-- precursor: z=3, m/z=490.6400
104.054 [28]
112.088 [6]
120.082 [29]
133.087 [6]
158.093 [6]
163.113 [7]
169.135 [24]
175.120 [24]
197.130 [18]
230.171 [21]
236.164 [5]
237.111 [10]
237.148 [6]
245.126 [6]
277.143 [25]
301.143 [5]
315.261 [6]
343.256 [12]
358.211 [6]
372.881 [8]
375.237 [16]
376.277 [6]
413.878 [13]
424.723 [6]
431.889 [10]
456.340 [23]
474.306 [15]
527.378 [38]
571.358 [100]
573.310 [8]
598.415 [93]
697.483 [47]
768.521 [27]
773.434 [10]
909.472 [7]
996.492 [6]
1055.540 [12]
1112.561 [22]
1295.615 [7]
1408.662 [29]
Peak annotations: 175.120 y1 | 375.237 y3 | 474.306 y4 | 571.358 y5 | 773.434 y7 | 343.256 b1 | 456.340 b2 | 527.378 b3 | 598.415 b4 | 697.483 b5 | 768.521 b6 | 158.093 y1-NH3 | 245.126 y2-NH3 | 358.211 y3-NH3 | 315.261 a1 | 169.135 int PV-CO | 197.130 int PV | 104.054 imm M | 112.088 imm R-NH3 | 230.171 whole tag
Candidate sequences: {"[TMT6plex]-LLAAVAMPVLSR": "confident, 99%"}
Modifications: a TMT 6/10/11-plex tag on the N-terminus; Monoisotopic mass: 1468.9002 Da; Error: -1.4 ppm; Share of listed intensity explained: 70%; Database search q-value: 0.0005; Precursor neutral mass: 1468.898 Da

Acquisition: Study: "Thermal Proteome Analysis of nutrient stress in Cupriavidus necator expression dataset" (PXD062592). Taxonomy: Cupriavidus necator H16. Recorded for this sample: strain: H16; material: cells. Proteins were subjected to digestion with trypsin. For these measurements the instrument was Q Exactive. Fragment m/z values are singly charged equivalents where a charge could be assigned, and as recorded otherwise.